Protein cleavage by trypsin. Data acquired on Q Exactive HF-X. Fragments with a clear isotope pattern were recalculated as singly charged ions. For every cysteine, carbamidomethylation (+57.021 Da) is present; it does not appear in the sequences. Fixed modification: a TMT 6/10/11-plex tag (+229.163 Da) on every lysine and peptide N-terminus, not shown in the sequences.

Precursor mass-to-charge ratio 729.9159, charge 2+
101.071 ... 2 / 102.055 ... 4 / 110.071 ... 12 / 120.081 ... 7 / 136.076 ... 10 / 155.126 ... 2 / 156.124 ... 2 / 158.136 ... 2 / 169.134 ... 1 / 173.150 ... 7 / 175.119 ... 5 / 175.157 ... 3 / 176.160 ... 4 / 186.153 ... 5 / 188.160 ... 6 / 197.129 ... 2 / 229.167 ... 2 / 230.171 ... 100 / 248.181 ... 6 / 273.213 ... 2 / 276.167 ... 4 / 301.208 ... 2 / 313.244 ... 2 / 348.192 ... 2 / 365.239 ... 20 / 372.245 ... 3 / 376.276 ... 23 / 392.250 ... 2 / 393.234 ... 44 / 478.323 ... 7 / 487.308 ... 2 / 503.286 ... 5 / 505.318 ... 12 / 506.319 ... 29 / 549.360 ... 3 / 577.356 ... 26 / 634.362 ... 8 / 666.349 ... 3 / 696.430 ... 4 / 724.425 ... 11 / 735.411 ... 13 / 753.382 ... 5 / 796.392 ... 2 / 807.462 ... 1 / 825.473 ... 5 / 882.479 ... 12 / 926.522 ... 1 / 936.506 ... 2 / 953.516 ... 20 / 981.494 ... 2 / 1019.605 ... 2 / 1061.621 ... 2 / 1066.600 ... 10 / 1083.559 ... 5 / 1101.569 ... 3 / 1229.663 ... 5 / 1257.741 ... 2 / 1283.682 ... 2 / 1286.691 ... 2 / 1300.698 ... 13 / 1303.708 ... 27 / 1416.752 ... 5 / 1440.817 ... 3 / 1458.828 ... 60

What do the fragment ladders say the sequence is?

For precursor m/z 729.9159 and charge 2+: neutral mass 1457.817 Da.

The y ladder begins at 19.018 (water plus a proton) and is read from the C-terminus:
y1 376.276: +357.258 = K(+229.16)
y2 505.318: +129.042 = E
y3 634.362: +129.044 = E
y4 735.411: +101.049 = T
y5 882.479: +147.068 = F
y6 953.516: +71.037 = A
y7 1066.600: +113.084 = L/I
Intact peptide (MH+) less the final y ion: 392.22 = Y with the terminal +229.16

b series read N-terminus first; origin at a proton (1.007):
b1 393.234: +392.227 = Y with the terminal +229.16
b2 506.319: +113.085 = L/I
b3 577.356: +71.037 = A
b4 724.425: +147.069 = F
b5 825.473: +101.048 = T
b7 1083.559: +258.086 = possibly E + E
Subtracting water and the last b ion from MH+: 357.25 = K(+229.16)

The spectrum is assigned to YLAFTEEK, calculated mass 1457.817 Da. The mass differences alone cannot distinguish L from I.

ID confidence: almost certain
Fragment matches: 102.055 is immonium E | 120.081 is immonium F | 136.076 is immonium Y | 230.171 is tag ion | 365.239 is a1 | 376.276 is y1 | 393.234 is b1 | 478.323 is a2 | 487.308 is y2-H2O | 505.318 is y2 | 506.319 is b2 | 549.360 is a3 | 577.356 is b3 | 634.362 is y3 | 696.430 is a4 | 724.425 is b4 | 735.411 is y4 | 807.462 is b5-H2O | 825.473 is b5 | 882.479 is y5 | 936.506 is b6-H2O | 953.516 is y6 | 1066.600 is y7 | 1083.559 is b7 | 1458.828 is parent